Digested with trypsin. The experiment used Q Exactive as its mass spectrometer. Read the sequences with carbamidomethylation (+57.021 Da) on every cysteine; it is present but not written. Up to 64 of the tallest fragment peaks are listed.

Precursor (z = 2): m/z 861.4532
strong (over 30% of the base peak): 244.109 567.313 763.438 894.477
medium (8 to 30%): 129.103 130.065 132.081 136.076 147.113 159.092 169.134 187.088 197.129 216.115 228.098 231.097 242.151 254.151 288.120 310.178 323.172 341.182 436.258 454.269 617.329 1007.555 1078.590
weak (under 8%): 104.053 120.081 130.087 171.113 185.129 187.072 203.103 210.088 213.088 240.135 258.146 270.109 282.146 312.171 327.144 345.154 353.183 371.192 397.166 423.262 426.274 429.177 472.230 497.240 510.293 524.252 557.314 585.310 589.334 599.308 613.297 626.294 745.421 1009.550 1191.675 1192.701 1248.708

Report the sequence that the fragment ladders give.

Taking the precursor at m/z 861.4532 with its charge of 2+, we get a neutral mass of 1720.892 Da.

We read the y series from the C-terminus, starting from water plus a proton (19.018):
y1 147.113: +128.095 = K
y2 310.178: +163.065 = Y
y3 423.262: +113.084 = L/I
y4 510.293: +87.031 = S
y5 567.313: +57.020 = G
y7 763.438: +196.125 = a gap consistent with P + V
y8 894.477: +131.039 = M
y9 1007.555: +113.078 = L/I
y10 1078.590: +71.035 = A
y11 1191.675: +113.085 = L/I
y12 1248.708: +57.033 = G
Remainder from the last y ion to MH+: 473.19 = residues not identified by this step

We read the b series from the N-terminus, starting from a proton (1.007):
b2 244.109: +243.102 = a gap consistent with D + Q, or E + N, or G + W
b3 345.154: +101.045 = T

Across the two ladders, b 345.154 to the complement of y 1248.708: 129.04 = E

Sequence with mass gaps: [243.102 Da]TEGLALM[196.125 Da]GSLYK. L stands for leucine or isoleucine, which have the same mass.

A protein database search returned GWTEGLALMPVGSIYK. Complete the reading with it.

The gap of 243.102 is GW, calculated 243.101.
The gap of 196.125 is PV, calculated 196.121.
Whole peptide: calculated 1720.886 Da, measured 1720.892.

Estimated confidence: 99%
Annotated peaks: 763.438 (y7) | 244.109 (b2) | 567.313 (y5) | 894.477 (y8) | 341.182 (internal-PVGS) | 159.092 (imm(W)) | 216.115 (a2) | 310.178 (y2) | 1078.590 (y10) | 1007.555 (y9) | 288.120 (internal-TEG) | 254.151 (internal-PVG) | 169.134 (internal-PV-CO) | 231.097 (internal-TE) | 197.129 (internal-PV) | 147.113 (y1) | 129.103 (y1-H2O) | 454.269 (internal-PVGSI) | 242.151 (internal-GLA) | 617.329 (internal-PVGSIY) | 136.076 (imm(Y)) | 270.109 (internal-TEG-H2O) | 240.135 (internal-GSI-H2O) | 345.154 (b3) | 213.088 (internal-TE-H2O) | 745.421 (y7-H2O) | 203.103 (internal-TE-CO) | 327.144 (b3-H2O) | 510.293 (y4) | 423.262 (y3) | 185.129 (internal-LA) | 187.072 (internal-EG) | 1248.708 (y12) | 130.087 (y1-NH3) | 171.113 (internal-GL) | 626.294 (b6-H2O) | 1191.675 (y11) | 258.146 (internal-GSI) | 104.053 (imm(M)) | 371.192 (internal-EGLA)